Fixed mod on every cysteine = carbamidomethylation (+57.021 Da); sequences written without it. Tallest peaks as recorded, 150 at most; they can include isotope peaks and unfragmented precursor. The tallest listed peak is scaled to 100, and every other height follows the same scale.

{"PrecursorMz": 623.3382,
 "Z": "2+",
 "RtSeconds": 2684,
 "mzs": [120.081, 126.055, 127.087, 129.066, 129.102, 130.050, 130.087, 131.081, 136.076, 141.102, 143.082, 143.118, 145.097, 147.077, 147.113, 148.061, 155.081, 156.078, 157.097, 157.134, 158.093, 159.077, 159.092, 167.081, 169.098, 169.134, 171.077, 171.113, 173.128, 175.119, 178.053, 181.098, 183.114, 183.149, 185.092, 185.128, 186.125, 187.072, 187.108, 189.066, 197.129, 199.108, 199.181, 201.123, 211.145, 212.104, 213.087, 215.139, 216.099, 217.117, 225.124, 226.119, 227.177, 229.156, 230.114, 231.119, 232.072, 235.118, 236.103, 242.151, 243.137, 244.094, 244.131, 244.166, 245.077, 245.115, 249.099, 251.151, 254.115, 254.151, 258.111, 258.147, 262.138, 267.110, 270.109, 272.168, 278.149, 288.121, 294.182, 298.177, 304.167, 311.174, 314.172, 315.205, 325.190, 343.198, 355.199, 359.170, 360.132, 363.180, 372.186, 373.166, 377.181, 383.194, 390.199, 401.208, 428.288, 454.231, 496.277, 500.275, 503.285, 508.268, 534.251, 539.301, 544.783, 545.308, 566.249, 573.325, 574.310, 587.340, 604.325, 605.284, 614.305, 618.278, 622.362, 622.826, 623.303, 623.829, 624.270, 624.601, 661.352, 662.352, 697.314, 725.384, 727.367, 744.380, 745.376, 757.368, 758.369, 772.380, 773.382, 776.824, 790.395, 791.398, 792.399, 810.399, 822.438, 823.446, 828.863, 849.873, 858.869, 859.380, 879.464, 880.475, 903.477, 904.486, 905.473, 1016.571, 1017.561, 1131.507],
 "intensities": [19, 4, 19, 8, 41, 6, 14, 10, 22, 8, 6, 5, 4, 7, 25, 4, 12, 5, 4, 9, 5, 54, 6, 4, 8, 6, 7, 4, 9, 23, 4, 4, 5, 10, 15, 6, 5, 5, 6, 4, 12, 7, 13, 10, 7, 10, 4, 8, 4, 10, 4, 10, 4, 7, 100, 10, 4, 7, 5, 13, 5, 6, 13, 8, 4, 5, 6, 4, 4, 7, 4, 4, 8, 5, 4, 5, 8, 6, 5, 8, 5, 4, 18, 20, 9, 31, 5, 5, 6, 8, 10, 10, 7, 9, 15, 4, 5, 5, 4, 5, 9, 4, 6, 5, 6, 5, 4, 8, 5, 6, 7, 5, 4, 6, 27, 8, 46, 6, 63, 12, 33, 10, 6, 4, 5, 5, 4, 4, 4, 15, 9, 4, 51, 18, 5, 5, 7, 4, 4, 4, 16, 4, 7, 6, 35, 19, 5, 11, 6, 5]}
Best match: TGALIEGTIQDK
Est. probability: 0.99
Mods: none; Molecular formula: C53H92N14O20; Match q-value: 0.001
Fragment annotation: internal GA (129.066) | y1-18 (129.102) | y1-17 (130.087) | a2 (131.081) | y1 (147.113) | internal AL-28 (157.134) | b2 (159.077) | internal AL (185.128) | internal EG (187.072) | internal TI-18 (197.129) | internal LI-28 (199.181) | b3-18 (212.104) | internal TI (215.139) | internal QD-28 (216.099) | internal LI (227.177) | b3 (230.114) | b3 iso1 (231.119) | internal IQ (242.151) | internal QD (244.094) | y2-18 (244.131) | y2-17 (245.115) | y2 (262.138) | internal EGT-18 (270.109) | internal EGT (288.121) | a4 (315.205) | b4-18 (325.190) | b4 (343.198) | y3-18 (372.186) | y3 (390.199) | y9-17^2 (500.275) | y4 (503.285) | y5 (604.325) | y6 (661.352) | y6 iso1 (662.352) | b8-18 (725.384) | y7-18 (772.380) | y7-18 iso1 (773.382) | y7 (790.395) | y7 iso1 (791.398) | y7 iso2 (792.399) | y8 (903.477) | y8 iso1 (904.486) | y9 (1016.571)

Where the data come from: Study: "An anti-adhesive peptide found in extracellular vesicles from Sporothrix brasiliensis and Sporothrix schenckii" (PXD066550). The sample under study is from Sporothrix sp. Proteins were proteolysed with trypsin. Acquisition: HCD on Orbitrap Exploris 480.